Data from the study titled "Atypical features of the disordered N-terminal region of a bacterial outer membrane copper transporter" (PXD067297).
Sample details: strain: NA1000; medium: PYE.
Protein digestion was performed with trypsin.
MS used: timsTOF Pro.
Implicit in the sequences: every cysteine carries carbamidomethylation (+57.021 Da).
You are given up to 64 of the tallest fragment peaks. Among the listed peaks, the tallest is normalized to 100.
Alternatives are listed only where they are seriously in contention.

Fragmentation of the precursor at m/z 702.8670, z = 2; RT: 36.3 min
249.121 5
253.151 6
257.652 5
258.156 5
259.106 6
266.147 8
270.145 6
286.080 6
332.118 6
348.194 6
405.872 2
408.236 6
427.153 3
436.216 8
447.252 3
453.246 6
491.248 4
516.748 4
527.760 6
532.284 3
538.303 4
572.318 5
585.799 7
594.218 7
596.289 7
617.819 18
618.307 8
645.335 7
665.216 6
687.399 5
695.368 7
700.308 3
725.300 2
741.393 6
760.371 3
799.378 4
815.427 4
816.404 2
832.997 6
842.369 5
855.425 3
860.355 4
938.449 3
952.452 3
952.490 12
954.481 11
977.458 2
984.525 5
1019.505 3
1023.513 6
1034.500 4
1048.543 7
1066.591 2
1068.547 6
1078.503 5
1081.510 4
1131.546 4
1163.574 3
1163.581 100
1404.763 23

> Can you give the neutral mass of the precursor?
From (m/z − 1.00728) × 2 we get 1403.719 Da.

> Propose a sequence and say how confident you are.
VAAPNPNFFVGGSK
Reliability: confident

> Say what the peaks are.
348.194: y4, 436.216: b5-NH3, 447.252: y5, 453.246: b5, 532.284: b6-H2O, 617.819: y12^2, 741.393: y7, 855.425: y8, 952.490: y9, 1163.581: y11

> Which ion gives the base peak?
The signal at m/z 1163.581 is annotated y11: the last 11 residues (PNPNFFVGGSK), charge 1+.

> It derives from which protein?
TonB-dependent receptor (CCNA_03023, A0A0H3CAJ6), residues 404 to 417.